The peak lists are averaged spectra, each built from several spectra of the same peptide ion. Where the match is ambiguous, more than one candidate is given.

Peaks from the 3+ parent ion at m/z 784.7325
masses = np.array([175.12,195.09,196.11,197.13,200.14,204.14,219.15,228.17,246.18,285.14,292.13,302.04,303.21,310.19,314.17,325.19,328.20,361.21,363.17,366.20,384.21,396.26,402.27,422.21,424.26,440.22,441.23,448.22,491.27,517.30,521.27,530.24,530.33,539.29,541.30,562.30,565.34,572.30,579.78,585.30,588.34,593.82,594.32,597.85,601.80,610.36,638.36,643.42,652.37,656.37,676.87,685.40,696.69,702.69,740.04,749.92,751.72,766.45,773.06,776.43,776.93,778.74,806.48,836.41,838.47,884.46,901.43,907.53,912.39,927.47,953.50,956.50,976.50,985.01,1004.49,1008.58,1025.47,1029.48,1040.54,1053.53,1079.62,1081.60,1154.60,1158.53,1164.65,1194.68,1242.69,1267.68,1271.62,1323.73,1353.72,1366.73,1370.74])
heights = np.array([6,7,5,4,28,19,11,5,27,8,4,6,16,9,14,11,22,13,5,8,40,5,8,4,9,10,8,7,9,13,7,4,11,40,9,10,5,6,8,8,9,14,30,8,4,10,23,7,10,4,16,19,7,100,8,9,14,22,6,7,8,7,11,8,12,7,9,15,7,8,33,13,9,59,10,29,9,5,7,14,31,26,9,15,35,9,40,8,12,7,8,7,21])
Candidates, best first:
1. VFHGGSGSTAQEIKDSVSYGVVK	0.99
Formula: C103H162N28O35; Theoretical neutral mass: 2351.1757 Da; Intensity explained: 39%; Cleavages seen: 16 of 22; Protein: Fructose-bisphosphate aldolase class 2 (fbaA, P0AB71); Stretches of unproven order: G5-S6, G7-A10, S16-V17, V22-K23
Ions assigned:
219.15: a2
228.17: y2-H2O
246.18: y2
366.20: b3-H2O
384.21: b3
402.27: y4
441.23: b4
541.30: y10++
565.34: y5
597.85: y11++
652.37: y6
702.69: y21+++
751.72: y22+++
778.74: prec-H2O+++
838.47: y8
884.46: y17++
901.43: b10
953.50: y9
956.50: y19++
976.50: y20-NH3++
985.01: y20++
1004.49: b20++
1029.48: b11
1053.53: y21++
1081.60: y10
1158.53: b12
1194.68: y11
1271.62: b13
1323.73: y12

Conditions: Material from Escherichia coli was analysed. Fragmentation = HCD.